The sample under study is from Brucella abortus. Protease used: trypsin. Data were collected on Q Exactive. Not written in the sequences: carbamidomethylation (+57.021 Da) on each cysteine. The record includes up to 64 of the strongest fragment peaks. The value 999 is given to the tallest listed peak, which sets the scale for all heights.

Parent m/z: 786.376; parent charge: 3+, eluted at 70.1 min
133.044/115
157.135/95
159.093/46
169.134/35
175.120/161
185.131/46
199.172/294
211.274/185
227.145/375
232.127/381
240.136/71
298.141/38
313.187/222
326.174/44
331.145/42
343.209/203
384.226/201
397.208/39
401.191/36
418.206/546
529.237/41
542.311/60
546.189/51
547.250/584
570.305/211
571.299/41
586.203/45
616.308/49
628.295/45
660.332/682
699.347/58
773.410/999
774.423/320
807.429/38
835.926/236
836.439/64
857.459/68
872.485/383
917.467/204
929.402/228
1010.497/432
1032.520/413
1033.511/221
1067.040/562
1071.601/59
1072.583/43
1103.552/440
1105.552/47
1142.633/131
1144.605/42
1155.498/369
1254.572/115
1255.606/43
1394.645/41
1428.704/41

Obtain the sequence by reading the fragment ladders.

Since the precursor at m/z 786.376 has charge 3+, its neutral mass is 2356.106 Da.

From a start of water plus a proton (19.018), the y ions read from the C-terminal end:
y1 175.120: +156.102 = R
y? 418.206: +243.086 = possibly D + Q, or E + N, or G + W
y? 547.250: +129.044 = E
y? 660.332: +113.082 = L/I
y? 773.410: +113.078 = L/I
y? 872.485: +99.075 = V
y? 1032.520: +160.035 = C(+57.02)
y? 1103.552: +71.032 = A
y? 1428.704: +325.152 = a stretch that the mass alone does not identify
Gap from the last y ion to MH+: 928.41 = a stretch that the mass alone does not identify

In the b series, reading runs from the N-terminus and begins at a proton (1.007):
b2 185.131: +184.124 = possibly A + L/I
b3 313.187: +128.056 = Q
b4 384.226: +71.039 = A
b5 570.305: +186.079 = W
b6 699.347: +129.042 = E
b8 929.402: +230.055 = a mass that would fit D + D
b10 1155.498: +226.096 = possibly E + P
b11 1254.572: +99.074 = V

What the steps support is {184.124}QAWE{230.055}{226.096}VACVLLE{243.086}R; they leave the rest open. Any L could be I.

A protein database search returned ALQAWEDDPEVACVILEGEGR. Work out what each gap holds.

- AL: calculated 184.121, observed 184.124
- DD: calculated 230.054, observed 230.055
- PE: calculated 226.095, observed 226.096
- GEG: calculated 243.086, observed 243.086
The whole peptide comes to 2356.101 Da, against 2356.106 measured.

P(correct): 99%
Explained peaks: 175.120 [y1 +R], 418.206 [y4 +GEG], 547.250 [y5 +E], 660.332 [y6 +L], 773.410 [y7 +I], 872.485 [y8 +V], 1032.520 [y9 +C], 1103.552 [y10 +A], 1428.704 [y13 +PEV], 185.131 [b2 +AL], 313.187 [b3 +Q], 384.226 [b4 +A], 570.305 [b5 +W], 699.347 [b6 +E], 929.402 [b8 +DD], 1155.498 [b10 +PE], 1254.572 [b11 +V], 529.237 [y5-H2O], 157.135 [a2], 542.311 [a5], 326.174 [int(PEV)], 331.145 [int(VAC)], 397.208 [int(PEVA)], 133.044 [C(cam) immonium], 159.093 [W immonium]